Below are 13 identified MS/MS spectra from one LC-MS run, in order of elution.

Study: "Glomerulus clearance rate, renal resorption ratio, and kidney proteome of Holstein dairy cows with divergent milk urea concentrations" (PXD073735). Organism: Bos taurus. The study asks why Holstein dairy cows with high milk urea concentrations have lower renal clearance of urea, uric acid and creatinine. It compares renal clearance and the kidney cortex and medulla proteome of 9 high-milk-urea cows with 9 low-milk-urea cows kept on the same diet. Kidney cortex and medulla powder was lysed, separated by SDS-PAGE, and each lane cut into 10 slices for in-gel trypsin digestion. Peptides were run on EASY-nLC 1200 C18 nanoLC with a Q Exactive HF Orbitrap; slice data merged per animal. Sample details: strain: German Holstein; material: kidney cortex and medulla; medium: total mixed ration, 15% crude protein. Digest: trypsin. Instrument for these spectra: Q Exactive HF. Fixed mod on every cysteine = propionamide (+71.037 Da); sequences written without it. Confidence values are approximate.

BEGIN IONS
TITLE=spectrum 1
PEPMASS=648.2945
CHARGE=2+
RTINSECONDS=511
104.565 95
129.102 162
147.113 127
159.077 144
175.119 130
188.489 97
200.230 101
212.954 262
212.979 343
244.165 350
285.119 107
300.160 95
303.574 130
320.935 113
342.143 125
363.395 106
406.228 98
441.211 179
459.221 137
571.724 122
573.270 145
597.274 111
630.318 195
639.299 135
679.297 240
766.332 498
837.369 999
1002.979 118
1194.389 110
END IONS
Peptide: TGSGGVASSSESNR
Estimated probability: 0.90
Competing matches: n/a
Precursor error: -0.4 ppm; Explained intensity: 48%; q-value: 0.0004; From protein: Splicing factor 3A subunit 2 (SF3A2, A5PJN8); Residues whose order the peaks leave open: T1-G2, S3-V6, S9-N13
Peak assignments: b2 = 159.077, y1 = 175.119, b4-H2O = 285.119, b5-H2O = 342.143, b6-H2O = 441.211, b6 = 459.221, p-H2O++ = 639.299, y6 = 679.297, y7 = 766.332, y8 = 837.369

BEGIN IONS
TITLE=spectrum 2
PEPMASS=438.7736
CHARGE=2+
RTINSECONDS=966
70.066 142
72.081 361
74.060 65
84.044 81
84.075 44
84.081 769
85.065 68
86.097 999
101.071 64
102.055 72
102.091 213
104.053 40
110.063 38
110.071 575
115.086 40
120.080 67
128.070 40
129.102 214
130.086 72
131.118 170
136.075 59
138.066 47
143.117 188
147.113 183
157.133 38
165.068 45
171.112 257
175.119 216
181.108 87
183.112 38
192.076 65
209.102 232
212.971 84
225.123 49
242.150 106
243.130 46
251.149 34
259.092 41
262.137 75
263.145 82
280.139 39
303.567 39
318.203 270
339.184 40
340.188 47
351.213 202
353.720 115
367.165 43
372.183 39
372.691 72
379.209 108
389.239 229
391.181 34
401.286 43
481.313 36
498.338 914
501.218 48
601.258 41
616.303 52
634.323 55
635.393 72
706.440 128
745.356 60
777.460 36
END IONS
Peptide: VAAHPILR
Estimated probability: 0.99
Competing matches: n/a
Precursor error: -1.7 ppm; Explained intensity: 60%; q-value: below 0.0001; From protein: Sorting nexin 6 (SNX6, A0AAA9TVM3); Residues whose order the peaks leave open: none
Peak assignments: imm P = 70.066, imm V = 72.081, imm L/I = 86.097, imm H = 110.071, a2 = 143.117, b2 = 171.112, y1 = 175.119, int(AH-CO) = 181.108, int(AH) = 209.102, b3 = 242.150, int(AAH) = 280.139, y5++ = 318.203, a4 = 351.213, y6++ = 353.720, b4 = 379.209, y7++ = 389.239, y3 = 401.286, y4-NH3 = 481.313, y4 = 498.338, y5 = 635.393, y6 = 706.440

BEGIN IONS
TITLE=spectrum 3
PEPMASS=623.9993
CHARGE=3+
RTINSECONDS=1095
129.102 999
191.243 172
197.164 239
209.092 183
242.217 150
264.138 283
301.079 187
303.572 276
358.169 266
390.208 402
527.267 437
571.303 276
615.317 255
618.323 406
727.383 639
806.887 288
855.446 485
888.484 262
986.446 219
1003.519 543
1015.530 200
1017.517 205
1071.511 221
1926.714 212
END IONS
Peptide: KLQESTQTVQSLHGSAR
Estimated probability: 0.90
Competing matches: n/a
Precursor error: +3.0 ppm; Explained intensity: 37%; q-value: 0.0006; From protein: Serine/threonine-protein kinase MRCK beta (CDC42BPB, E1BP72); Residues whose order the peaks leave open: K1-V9, S11-L12, G14-R17
Peak assignments: y5++ = 264.138, y4 = 390.208, y5 = 527.267, p-NH3+++ = 618.323, y7 = 727.383, y8 = 855.446, b9 = 1015.530

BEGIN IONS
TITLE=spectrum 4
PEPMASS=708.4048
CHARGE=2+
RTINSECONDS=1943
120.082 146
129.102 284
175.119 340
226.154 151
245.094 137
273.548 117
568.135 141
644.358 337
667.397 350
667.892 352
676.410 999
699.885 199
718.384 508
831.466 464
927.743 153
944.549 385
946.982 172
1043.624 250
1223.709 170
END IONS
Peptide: KPM(ox)VILGSSALQR
Estimated probability: 0.99
Competing matches: n/a
Precursor error: -1.1 ppm; Explained intensity: 70%; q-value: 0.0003; From protein: NADH-ubiquinone oxidoreductase 75 kDa subunit, mitochondrial (NDUFS1, P15690); Residues whose order the peaks leave open: G7-Q12
Peak assignments: y1 = 175.119, b2 = 226.154, int(PM(ox)) = 245.094, y12++ = 644.358, p-CH4SO++ = 676.410, p-NH3++ = 699.885, y7 = 718.384, y8 = 831.466, y9 = 944.549, y10 = 1043.624, y12-CH4SO = 1223.709

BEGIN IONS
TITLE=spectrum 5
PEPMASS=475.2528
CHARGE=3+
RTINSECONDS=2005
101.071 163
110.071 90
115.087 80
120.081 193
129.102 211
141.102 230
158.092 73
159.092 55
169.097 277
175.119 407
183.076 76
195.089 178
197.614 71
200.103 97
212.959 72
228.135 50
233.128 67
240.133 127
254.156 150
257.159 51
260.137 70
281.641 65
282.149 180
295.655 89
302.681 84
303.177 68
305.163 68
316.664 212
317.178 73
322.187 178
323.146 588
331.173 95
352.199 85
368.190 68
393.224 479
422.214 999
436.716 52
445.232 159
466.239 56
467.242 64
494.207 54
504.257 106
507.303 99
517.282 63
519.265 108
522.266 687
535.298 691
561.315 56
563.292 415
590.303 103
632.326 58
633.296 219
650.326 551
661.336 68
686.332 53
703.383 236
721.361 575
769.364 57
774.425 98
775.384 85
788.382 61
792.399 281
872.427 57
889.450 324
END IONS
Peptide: GHQVIPAAQEAFR
Estimated probability: 0.99
Competing matches: n/a
Precursor error: -0.2 ppm; Explained intensity: 75%; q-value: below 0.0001; Residues whose order the peaks leave open: G1-H2
Peak assignments: imm Q = 101.071, imm H = 110.071, imm F = 120.081, int(PA-CO) = 141.102, y1-NH3 = 158.092, int(PA) = 169.097, y1 = 175.119, b2 = 195.089, int(AQ) = 200.103, int(QV) = 228.135, int(PAA) = 240.133, y2-NH3 = 305.163, y5-H2O++ = 316.664, y2 = 322.187, b3 = 323.146, b7++ = 352.199, int(PAAQ) = 368.190, y3 = 393.224, b4 = 422.214, y8-NH3++ = 436.716, y8++ = 445.232, y4-H2O = 504.257, a5 = 507.303, y4 = 522.266, b5 = 535.298, y5-NH3 = 633.296, y5 = 650.326, b7 = 703.383, y6 = 721.361, b8 = 774.425, y7 = 792.399, y8-NH3 = 872.427, y8 = 889.450

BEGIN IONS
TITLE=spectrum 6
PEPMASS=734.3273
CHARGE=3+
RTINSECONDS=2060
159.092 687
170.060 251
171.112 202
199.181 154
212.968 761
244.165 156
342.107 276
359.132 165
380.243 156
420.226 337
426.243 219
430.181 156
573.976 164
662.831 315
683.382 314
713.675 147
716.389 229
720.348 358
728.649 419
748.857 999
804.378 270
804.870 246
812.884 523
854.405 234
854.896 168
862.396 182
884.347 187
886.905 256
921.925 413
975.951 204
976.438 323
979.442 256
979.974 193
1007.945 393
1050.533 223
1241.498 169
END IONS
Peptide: WGDAM(ox)QGDQELDQERPPGR
Estimated probability: 0.99
Competing matches: n/a
Precursor error: -0.1 ppm; Explained intensity: 54%; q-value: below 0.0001; From protein: Nestin (NES, A0AAA9SDR8); Residues whose order the peaks leave open: A4-M5, Q9-D12, Q13-R15, P16-R19
Peak assignments: imm W = 159.092, b3 = 359.132, y7++ = 420.226, y4 = 426.243, y11++ = 662.831, y12++ = 720.348, p-NH3+++ = 728.649, y13++ = 748.857, y14-NH3++ = 804.378, y14++ = 812.884, y16++ = 921.925, y18-CH4SO++ = 975.951, y17++ = 979.442, y18++ = 1007.945, y9-NH3 = 1050.533

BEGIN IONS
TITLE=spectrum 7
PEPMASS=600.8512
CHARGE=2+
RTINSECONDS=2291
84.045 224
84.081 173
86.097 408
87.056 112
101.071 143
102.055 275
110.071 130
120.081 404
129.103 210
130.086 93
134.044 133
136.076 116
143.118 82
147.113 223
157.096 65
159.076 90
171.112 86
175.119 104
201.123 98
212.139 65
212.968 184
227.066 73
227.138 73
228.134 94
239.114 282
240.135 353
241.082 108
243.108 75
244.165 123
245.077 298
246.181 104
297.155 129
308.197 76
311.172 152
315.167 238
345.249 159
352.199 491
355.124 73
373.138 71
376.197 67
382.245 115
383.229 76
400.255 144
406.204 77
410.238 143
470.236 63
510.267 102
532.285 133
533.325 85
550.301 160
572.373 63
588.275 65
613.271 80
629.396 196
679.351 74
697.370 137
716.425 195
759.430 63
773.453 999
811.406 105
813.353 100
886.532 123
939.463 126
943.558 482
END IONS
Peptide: GTVGLGSGAGVVVK
Estimated probability: 0.99
Competing matches: n/a
Precursor error: +0.4 ppm; Explained intensity: 43%; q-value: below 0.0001; From protein: Cadherin-related family member 5 (CDHR5, A7E2Z4); Residues whose order the peaks leave open: G1-T2, A9-V11
Peak assignments: imm K-NH3 = 84.081, imm L/I = 86.097, y1-H2O = 129.103, y1-NH3 = 130.086, y1 = 147.113, b2 = 159.076, int(GLG) = 228.134, b3-H2O = 240.135, y2 = 246.181, b4-H2O = 297.155, b4 = 315.167, y3 = 345.249, b5-H2O = 410.238, y6 = 572.373, y7 = 629.396, y8 = 716.425, y9 = 773.453, y10 = 886.532, y11 = 943.558
Further peaks fit a co-eluting peptide: THLPTFNQED, 2+, precursor 601.28. Ions: y1 = 134.044, b2 = 239.114, b3 = 352.199, b5 = 550.301, b6 = 697.370, b7 = 811.406, b8 = 939.463

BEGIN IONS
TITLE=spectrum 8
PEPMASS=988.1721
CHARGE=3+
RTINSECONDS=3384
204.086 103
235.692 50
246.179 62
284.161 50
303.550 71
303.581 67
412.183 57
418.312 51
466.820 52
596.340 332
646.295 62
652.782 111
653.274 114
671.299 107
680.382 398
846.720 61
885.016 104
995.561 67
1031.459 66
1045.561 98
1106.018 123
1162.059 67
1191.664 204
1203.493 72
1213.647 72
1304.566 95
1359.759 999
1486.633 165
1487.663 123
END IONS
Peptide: (pyro)-QKGDTSASTTAGDTLSVPAPVVQHEELIK
Estimated probability: 0.90
Competing matches: n/a
Precursor error: +0.5 ppm; Explained intensity: 67%; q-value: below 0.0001; From protein: MICOS complex subunit MIC60 (IMMT, F1MXX0); Residues whose order the peaks leave open: Q1-D4, T5-A7, S8-A11, G12-D13, L15-V17, P18-A19, P20-V21, V22-K29
Peak assignments: int(SVP) = 284.161, b4 = 412.183, y10++ = 596.340, b14++ = 652.782, b7 = 671.299, y12++ = 680.382, y8 = 995.561, b11 = 1031.459, y10 = 1191.664, b13 = 1203.493, b14 = 1304.566, y12 = 1359.759, b16-NH3 = 1487.663

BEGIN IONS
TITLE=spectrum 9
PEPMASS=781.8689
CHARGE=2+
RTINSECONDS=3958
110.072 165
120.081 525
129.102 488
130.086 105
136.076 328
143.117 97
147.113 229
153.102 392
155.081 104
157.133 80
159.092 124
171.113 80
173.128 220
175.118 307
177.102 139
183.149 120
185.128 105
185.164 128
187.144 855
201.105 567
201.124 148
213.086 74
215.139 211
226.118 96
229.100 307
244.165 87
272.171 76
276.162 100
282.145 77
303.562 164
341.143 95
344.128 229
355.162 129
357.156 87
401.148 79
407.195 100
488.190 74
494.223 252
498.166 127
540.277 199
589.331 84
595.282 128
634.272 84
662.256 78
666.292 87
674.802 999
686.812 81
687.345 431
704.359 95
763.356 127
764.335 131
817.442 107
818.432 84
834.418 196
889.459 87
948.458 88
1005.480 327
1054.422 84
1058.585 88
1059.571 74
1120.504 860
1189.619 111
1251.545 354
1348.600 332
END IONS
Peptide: TIPMDGNFFTYTR
Estimated probability: 0.99
Competing matches: n/a
Precursor error: -0.2 ppm; Explained intensity: 57%; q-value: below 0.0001; From protein: Aldehyde dehydrogenase 1A1 (ALDH1A1, P48644); Residues whose order the peaks leave open: T1-I2, T10-T12
Peak assignments: imm F = 120.081, imm Y = 136.076, y1 = 175.118, a2 = 187.144, int(PM-CO) = 201.105, b2 = 215.139, int(PM) = 229.100, int(PMD) = 344.128, int(PMDG) = 401.148, y4 = 540.277, int(PMDGNF) = 662.256, y11-NH3++ = 666.292, y11++ = 674.802, y5 = 687.345, y6 = 834.418, y7 = 948.458, y8 = 1005.480, y9 = 1120.504, y10 = 1251.545, y11 = 1348.600

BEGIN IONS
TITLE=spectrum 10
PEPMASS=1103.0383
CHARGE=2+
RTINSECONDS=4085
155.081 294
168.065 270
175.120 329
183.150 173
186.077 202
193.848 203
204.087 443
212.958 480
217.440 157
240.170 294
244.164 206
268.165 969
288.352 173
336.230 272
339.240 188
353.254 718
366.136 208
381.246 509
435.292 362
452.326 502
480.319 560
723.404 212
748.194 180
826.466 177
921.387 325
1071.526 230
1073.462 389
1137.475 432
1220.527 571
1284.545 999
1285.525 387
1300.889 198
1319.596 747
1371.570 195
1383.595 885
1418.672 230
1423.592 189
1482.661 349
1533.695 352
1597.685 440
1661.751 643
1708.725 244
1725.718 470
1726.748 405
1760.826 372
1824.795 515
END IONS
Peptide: GPLLVQDVVFTDEM(ox)AHFDR
Estimated probability: 0.99
Competing matches: n/a
Precursor error: +2.2 ppm; Explained intensity: 67%; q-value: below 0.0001; From protein: Catalase (CAT, P00432); Residues whose order the peaks leave open: G1-P2, T11-D12, E13-D18
Peak assignments: b2 = 155.081, y1 = 175.120, a3 = 240.170, b3 = 268.165, a4 = 353.254, b4 = 381.246, a5 = 452.326, b5 = 480.319, b7 = 723.404, y7 = 921.387, y9-CH4SO = 1073.462, y9 = 1137.475, y10-CH4SO = 1220.527, y10 = 1284.545, y11-CH4SO = 1319.596, y11 = 1383.595, y12-CH4SO = 1418.672, y12 = 1482.661, y13-CH4SO = 1533.695, y13 = 1597.685, y14-CH4SO = 1661.751, y14-NH3 = 1708.725, y15-CH4SO = 1760.826, y15 = 1824.795

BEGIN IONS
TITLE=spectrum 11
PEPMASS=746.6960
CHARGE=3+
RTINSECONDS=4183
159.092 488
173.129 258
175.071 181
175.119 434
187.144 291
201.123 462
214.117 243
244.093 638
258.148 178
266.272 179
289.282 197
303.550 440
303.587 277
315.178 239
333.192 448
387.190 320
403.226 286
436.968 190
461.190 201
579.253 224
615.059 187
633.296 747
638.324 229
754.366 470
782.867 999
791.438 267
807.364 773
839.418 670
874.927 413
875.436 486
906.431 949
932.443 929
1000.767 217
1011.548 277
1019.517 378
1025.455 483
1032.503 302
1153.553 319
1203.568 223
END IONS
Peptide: SSSLDALGPAWKEEEASFWK
Estimated probability: 0.99
Competing matches: n/a
Precursor error: +0.9 ppm; Explained intensity: 50%; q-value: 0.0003; Residues whose order the peaks leave open: S3-L4, P9-W11, A16-F18, W19-K20
Peak assignments: imm W = 159.092, int(SL-CO) = 173.129, b2 = 175.071, int(SL) = 201.123, b3-H2O = 244.093, y2 = 333.192, y5 = 638.324, y12++ = 754.366, y13++ = 782.867, y14++ = 839.418, y15++ = 874.927, y15++ 13C = 875.436, y16++ = 932.443, y8 = 1025.455, y18++ = 1032.503, y9 = 1153.553

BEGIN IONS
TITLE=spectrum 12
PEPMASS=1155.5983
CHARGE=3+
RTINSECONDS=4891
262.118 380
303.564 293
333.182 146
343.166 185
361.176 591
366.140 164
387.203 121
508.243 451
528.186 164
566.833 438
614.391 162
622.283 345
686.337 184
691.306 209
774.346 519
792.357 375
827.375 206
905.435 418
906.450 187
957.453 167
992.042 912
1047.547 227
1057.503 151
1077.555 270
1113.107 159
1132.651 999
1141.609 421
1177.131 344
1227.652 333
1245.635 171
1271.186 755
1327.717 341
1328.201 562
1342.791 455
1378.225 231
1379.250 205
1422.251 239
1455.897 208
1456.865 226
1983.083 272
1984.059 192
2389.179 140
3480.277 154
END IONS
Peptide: LTFFNSTLSTAGLEPEGEDLPIPGAHRPGVITK
Estimated probability: 0.90
Competing matches: n/a
Precursor error: -7.4 ppm; Explained intensity: 49%; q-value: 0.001; From protein: 10-formyltetrahydrofolate dehydrogenase (ALDH1L1, E1BMG9); Residues whose order the peaks leave open: L1-S6, L13-E14, P15-D19, P21-I22, P23-R27, P28-K33
Peak assignments: int(FN) = 262.118, y11++ = 566.833, y6 = 614.391, y19++ = 992.042, y20-H2O++ = 1047.547, y21++ = 1113.107, y11 = 1132.651, y22++ = 1141.609, y23++ = 1177.131, y24++ = 1227.652, y25++ = 1271.186, y26++ = 1327.717, y13 = 1342.791, y27++ = 1378.225, y14 = 1455.897, y19 = 1983.083

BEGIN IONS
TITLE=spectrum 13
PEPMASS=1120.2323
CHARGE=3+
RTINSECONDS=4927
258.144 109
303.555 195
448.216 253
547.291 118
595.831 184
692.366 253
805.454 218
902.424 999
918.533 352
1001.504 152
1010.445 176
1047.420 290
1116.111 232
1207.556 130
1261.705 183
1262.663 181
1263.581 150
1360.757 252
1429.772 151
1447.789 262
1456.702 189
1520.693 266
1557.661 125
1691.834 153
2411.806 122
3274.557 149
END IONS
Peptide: LHGGVDILISNAAVSPFFGSLM(ox)DVPEEVWDK
Estimated probability: 0.90
Competing matches: n/a
Precursor error: +4.7 ppm; Explained intensity: 70%; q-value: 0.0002; From protein: Dehydrogenase/reductase SDR family member 4 (DHRS4, Q8SPU8); Residues whose order the peaks leave open: L1-I7, S10-A12, P16-F18, G19-L21, M22-D23, P25-E27, W29-K31
Peak assignments: int(AVS) = 258.144, y3 = 448.216, y4 = 547.291, b12++ = 595.831, b7 = 692.366, b8 = 805.454, y7 = 902.424, b9 = 918.533, y8 = 1001.504, b13 = 1261.705, y10 = 1263.581, b14 = 1360.757, b15-H2O = 1429.772, b15 = 1447.789, y13-CH4SO = 1456.702, y13 = 1520.693